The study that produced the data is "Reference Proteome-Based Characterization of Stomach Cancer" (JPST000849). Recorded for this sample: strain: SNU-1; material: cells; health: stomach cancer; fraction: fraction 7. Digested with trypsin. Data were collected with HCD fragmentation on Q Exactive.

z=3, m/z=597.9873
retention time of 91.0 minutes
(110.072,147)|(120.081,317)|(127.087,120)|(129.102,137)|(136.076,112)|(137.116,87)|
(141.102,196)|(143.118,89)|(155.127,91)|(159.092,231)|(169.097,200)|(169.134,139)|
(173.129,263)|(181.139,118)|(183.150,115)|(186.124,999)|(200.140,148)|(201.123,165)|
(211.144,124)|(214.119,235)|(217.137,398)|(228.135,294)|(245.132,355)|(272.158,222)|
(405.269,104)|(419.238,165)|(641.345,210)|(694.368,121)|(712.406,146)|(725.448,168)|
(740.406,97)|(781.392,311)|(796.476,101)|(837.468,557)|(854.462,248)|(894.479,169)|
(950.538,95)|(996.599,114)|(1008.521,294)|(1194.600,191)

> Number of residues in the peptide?
Residues: 16.

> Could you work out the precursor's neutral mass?
It comes to 1790.940 Da, via (m/z − 1.00728) × 3.

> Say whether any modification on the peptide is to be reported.
Yes, the peptide is modified: a heavy SILAC label on K16.

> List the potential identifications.
NVTGILWNLSSSDHLK[+8.0142] (0.99)

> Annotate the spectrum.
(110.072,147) imm(H)|(120.081,317) ?|(127.087,120) ?|(129.102,137) ?|(136.076,112) ?|(137.116,87) y1-H2O|
(141.102,196) ?|(143.118,89) ?|(155.127,91) y1|(159.092,231) imm(W)|(169.097,200) ?|(169.134,139) ?|
(173.129,263) ?|(181.139,118) ?|(183.150,115) ?|(186.124,999) a2|(200.140,148) ?|(201.123,165) ?|
(211.144,124) ?|(214.119,235) b2|(217.137,398) ?|(228.135,294) ?|(245.132,355) ?|(272.158,222) ?|
(405.269,104) y3|(419.238,165) ?|(641.345,210) ?|(694.368,121) y6|(712.406,146) ?|(725.448,168) ?|
(740.406,97) ?|(781.392,311) y7|(796.476,101) ?|(837.468,557) ?|(854.462,248) ?|(894.479,169) y8|
(950.538,95) ?|(996.599,114) ?|(1008.521,294) y9|(1194.600,191) y10

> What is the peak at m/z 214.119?
m/z: 214.119 | Ion: b2 | Description: the first 2 residues (NV), charge 1+

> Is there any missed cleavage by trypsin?
No site was missed.

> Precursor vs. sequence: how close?
Against the calculated m/z of 597.9875, the error is -0.3 ppm.